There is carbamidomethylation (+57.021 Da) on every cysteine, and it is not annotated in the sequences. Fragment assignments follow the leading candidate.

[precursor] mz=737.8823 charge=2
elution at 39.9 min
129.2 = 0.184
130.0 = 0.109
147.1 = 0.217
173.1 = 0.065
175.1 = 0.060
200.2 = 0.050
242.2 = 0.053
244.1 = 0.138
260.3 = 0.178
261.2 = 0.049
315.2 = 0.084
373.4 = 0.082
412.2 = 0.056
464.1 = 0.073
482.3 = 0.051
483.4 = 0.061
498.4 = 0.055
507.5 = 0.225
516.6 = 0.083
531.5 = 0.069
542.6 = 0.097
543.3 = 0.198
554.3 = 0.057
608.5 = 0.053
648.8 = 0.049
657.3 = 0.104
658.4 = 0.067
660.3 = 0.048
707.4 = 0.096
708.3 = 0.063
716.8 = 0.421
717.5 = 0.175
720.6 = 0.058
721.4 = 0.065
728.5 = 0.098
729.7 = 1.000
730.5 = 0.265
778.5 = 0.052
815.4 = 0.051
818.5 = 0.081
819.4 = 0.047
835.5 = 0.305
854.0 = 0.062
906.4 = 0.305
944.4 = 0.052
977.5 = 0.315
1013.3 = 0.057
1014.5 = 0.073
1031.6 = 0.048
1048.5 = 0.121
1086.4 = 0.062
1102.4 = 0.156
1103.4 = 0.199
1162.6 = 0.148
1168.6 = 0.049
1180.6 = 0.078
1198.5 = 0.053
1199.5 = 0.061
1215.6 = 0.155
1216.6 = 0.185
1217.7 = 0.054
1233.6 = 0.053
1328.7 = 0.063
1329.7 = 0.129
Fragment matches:
147.1: y1 +K
260.3: y2 +L
373.4: y3 +L
818.5: y8
200.2: b1 +(+43.01)-R
315.2: b2 +D
657.3: b6
728.5: b7 +A
815.4: b8 +S
944.4: b9 +E
1031.6: b10 +S
516.6: b10^2
1102.4: b11 +A
1215.6: b12 +L
1328.7: b13 +L
129.2: y1-H2O
242.2: y2-H2O
730.5: y7-NH3
1014.5: b10-NH3
1198.5: b12-NH3
729.7: p-NH3^2
819.4: y8 13C
Best match: (+43.01)-RDVAGDASESALLK
Confidence: 65%
Other possibilities: another sequence or form - 35%
Neutral mass: 1473.750 Da

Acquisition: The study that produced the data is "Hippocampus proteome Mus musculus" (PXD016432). Species: Mus musculus. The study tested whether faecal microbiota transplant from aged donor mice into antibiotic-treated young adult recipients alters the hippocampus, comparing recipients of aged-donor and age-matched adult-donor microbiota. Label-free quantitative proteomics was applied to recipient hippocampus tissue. Proteolysis: trypsin. The peptide ions were fragmented by HCD; the mass spectrometer was Orbitrap Fusion ETD. Fragment m/z values are accurate only to about 0.5.